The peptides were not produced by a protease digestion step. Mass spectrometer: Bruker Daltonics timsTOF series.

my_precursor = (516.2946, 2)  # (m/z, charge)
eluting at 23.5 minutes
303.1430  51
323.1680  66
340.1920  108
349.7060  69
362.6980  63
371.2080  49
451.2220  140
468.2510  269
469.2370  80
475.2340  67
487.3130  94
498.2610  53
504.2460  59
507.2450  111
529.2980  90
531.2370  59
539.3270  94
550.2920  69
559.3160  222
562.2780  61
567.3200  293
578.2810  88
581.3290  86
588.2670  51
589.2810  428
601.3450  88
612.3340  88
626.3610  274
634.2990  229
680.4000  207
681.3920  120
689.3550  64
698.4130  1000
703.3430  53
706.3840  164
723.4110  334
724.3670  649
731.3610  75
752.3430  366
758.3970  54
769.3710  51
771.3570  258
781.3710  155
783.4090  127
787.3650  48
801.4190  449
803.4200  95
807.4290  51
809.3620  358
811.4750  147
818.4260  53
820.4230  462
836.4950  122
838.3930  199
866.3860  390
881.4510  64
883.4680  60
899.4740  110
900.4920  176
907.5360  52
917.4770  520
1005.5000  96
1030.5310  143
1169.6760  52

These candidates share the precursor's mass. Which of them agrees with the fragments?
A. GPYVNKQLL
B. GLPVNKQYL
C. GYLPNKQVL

GYLPNKQVL (C). In terms of matched b and y ions, the counts are 2 for A, 1 for B and 7 for C.

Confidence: 99%
Peak annotations:
| m/z | ion |
|---|---|
| 340.19 | internal PNK |
| 349.71 | y6 2+ |
| 468.25 | internal PNKQ |
| 487.31 | y4 |
| 567.32 | internal PNKQV |
| 601.35 | y5 |
| 681.39 | y6-NH3 |
| 698.41 | y6 |
| 783.41 | b7-H2O |
| 801.42 | b7 |
| 811.48 | y7 |
| 883.47 | b8-NH3 |
| 900.49 | b8 |